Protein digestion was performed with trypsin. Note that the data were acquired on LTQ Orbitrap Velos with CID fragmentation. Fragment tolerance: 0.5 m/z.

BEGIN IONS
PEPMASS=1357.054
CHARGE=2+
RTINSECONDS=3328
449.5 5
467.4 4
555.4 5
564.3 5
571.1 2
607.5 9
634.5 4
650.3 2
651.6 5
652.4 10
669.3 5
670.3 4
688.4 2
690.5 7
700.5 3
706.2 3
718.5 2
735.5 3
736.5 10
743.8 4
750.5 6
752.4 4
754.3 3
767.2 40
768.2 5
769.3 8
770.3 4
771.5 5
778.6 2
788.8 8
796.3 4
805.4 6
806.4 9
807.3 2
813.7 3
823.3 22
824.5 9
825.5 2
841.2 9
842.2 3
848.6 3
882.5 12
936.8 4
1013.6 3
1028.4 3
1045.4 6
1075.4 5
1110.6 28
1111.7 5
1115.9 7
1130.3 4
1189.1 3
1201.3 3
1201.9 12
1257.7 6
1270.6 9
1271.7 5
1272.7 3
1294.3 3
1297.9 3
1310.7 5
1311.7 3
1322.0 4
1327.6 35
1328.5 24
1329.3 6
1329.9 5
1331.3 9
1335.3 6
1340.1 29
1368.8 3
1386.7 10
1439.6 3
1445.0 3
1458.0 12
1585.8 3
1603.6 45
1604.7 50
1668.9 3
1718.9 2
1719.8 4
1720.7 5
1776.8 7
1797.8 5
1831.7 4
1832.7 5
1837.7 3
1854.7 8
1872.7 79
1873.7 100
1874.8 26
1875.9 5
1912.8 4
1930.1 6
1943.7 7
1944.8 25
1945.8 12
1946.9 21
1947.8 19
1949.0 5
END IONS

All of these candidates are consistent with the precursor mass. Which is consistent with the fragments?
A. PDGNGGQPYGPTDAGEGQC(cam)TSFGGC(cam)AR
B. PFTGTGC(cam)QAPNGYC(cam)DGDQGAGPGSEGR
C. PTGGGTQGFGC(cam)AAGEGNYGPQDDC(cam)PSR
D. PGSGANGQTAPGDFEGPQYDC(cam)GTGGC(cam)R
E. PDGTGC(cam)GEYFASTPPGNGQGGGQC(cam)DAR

PGSGANGQTAPGDFEGPQYDC(cam)GTGGC(cam)R, choice D. Matched b and y ions stand at 5 for A, 1 for B, 3 for C, 22 for D and 3 for E.

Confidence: very strong, 99%
Peak annotations:
467.4  b6-NH3
607.5  y6
652.4  b8-NH3
669.3  b8
752.4  b9-H2O
767.2  y7
768.2  y7 isotope
823.3  b10-H2O
882.5  y8
1028.4  y9-NH3
1045.4  y9
1110.6  b13
1111.7  b13 isotope
1257.7  b14
1270.6  y11
1271.7  y11 isotope
1310.7  y12-NH3
1311.7  y12-NH3 isotope
1327.6  y12
1328.5  y12 isotope
1386.7  b15
1439.6  y13-NH3
1585.8  y14-H2O
1603.6  y14
1604.7  y14 isotope
1668.9  b18
1854.7  y17-H2O
1872.7  y17
1873.7  y17 isotope
1946.9  b20
1947.8  b20 isotope